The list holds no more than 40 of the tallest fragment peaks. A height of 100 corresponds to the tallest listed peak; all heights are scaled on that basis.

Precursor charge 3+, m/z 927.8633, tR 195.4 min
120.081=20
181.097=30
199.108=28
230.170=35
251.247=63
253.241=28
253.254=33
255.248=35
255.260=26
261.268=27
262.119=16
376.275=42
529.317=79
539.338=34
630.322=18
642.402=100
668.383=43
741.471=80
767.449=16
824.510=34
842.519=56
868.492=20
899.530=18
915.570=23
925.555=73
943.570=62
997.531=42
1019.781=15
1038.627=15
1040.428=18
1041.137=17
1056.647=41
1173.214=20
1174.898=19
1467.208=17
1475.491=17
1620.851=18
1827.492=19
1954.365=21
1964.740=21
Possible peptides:
  [TMT6plex]-LGEIVTTIPTIGFNVETVEYK[TMT6plex] (confident, 99%)
Modified residues: a TMT 6/10/11-plex tag on the N-terminus and a TMT 6/10/11-plex tag on K21 | Elemental formula: C123[13C]8H211N25[15N]2O38 | Matched intensity: 67% | Bond coverage: 12 of 20 | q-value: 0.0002 | Stretches of unproven order: L1-E3, P9-V15
Peak assignments:
  642.402 b4
  741.471 b5
  529.317 b3
  925.555 b7-H2O
  943.570 b7
  842.519 b6
  668.383 y3
  997.531 y6
  376.275 y1
  1056.647 b8
  230.170 tag ion
  539.338 y2
  824.510 b6-H2O
  181.097 int. PT-H2O
  199.108 int. PT
  915.570 a7
  868.492 y5
  120.081 immonium F
  630.322 int. PTIGFN
  262.119 int. FN
  767.449 y4

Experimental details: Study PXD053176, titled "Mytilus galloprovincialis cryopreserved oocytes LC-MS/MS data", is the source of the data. The material is from Mytilus galloprovincialis. The sample: material: oocytes; multiplexed conditions: seawater control, DMSO 1.5 M, ethylene glycol 1.5 M, each cryoprotectant with flash freezing or monitored slow freezing; fraction: 6. Proteolytic enzyme: trypsin. Measurements were performed with LTQ Orbitrap Elite as the instrument.